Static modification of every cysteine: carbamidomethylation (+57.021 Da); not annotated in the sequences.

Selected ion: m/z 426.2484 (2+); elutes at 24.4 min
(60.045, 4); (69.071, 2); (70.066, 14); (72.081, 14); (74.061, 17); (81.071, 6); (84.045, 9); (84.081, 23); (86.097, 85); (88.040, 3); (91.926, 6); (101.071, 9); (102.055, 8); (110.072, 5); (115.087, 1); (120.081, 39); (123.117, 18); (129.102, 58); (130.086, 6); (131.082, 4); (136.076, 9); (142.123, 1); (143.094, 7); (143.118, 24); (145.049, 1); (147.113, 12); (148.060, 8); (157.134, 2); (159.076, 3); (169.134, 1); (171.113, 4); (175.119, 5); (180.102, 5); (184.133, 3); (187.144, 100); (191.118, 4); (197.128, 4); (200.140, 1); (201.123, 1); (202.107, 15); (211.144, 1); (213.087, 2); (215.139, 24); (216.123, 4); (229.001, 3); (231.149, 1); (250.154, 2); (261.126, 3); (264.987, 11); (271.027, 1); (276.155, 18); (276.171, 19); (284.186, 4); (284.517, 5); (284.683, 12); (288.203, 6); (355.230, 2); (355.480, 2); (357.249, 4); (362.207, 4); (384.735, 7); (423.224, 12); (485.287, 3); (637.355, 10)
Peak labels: 74.061 (a1), 84.045 (imm(E-H2O)), 84.081 (imm(K-NH3)), 86.097 (imm(L/I)), 102.055 (imm(E)), 120.081 (imm(F)), 148.060 (y1), 187.144 (a2), 197.128 (b2-H2O), 215.139 (b2), 276.155 (y2), 276.171 (internal-FK), 362.207 (internal-TLF), 423.224 (y3), 637.355 (y5)
Top hit: TLTLFKE 80%
Observed mass: 850.482 Da

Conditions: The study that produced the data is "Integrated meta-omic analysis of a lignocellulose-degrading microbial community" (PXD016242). Conditions of this sample: organism: SEM1b microbial consortium (Ruminiclostridium thermocellum, Coprothermobacter proteolyticus, Methanothermobacter thermautotrophicus and others); material: cells from culture; medium: spruce cellulose medium; time: 13 h. Enzyme used for proteolysis: trypsin. Fragmentation: HCD; instrument: Q Exactive.